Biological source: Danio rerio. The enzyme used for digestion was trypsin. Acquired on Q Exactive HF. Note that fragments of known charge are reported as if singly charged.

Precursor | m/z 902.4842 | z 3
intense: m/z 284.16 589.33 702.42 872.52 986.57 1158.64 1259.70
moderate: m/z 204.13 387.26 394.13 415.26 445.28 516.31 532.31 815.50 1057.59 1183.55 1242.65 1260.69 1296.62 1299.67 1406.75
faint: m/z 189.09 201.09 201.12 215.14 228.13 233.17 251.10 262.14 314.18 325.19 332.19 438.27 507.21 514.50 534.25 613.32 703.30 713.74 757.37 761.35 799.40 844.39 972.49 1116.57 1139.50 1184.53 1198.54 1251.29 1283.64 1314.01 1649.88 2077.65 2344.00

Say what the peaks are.
y(2) +GK (204.13); y(3) +Q (332.19); y(4) +L (445.28); y(5) +S (532.31); y(6) +G (589.33); y(7) +L (702.42); y(8) +L (815.50); y(9) +G (872.52); y(10) +N (986.57); y(11) +A (1057.59); y(12) +T (1158.64); y(13) +T (1259.70); y(14) +F (1406.75); b(2) +ST (189.09); b(4) +LI (415.26); b(5) +T (516.31); b(13) (1299.67); y(3)-H2O (314.18); y(13)-NH3 (1242.65); b(3)-H2O (284.16); b(6)-H2O (613.32); b(8)-H2O (757.37); b(9)-H2O (844.39); a(4) (387.26); int SL (201.12); int TL (215.14); int IN (228.13); int PIN (325.19)

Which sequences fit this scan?
STLITDGSSPINLFTTANGLLGSLQGK, 99%